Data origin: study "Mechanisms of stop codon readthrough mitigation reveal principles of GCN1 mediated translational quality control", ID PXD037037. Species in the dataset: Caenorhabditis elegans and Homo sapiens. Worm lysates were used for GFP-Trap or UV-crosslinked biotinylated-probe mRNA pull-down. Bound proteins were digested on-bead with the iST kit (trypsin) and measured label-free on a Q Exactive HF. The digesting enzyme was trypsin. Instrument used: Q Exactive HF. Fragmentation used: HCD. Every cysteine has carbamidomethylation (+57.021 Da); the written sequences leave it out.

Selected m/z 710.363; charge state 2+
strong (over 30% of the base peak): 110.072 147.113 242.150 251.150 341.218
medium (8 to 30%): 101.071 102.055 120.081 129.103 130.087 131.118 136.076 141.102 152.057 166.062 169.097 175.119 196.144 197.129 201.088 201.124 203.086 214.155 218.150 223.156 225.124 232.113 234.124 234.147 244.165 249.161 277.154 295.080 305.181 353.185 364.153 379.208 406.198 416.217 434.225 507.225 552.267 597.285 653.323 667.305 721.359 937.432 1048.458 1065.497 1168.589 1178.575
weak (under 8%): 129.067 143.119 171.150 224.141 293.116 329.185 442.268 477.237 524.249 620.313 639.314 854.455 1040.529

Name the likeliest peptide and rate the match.
IQIQSETLCEAK
Confidence in the match: 0.99

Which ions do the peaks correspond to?
y1 147.113, y2 218.150, y4 507.225, y5 620.313, y6 721.359, y8 937.432, y9 1065.497, y10 1178.575, b2 242.150, y1-H2O 129.103, y1-NH3 130.087, y2-NH3 201.124, y3-H2O 329.185, y9-NH3 1048.458, y9-H2O++ 524.249, b2-H2O 224.141, b2-NH3 225.124, a2 214.155, immonium Q 101.071, immonium E 102.055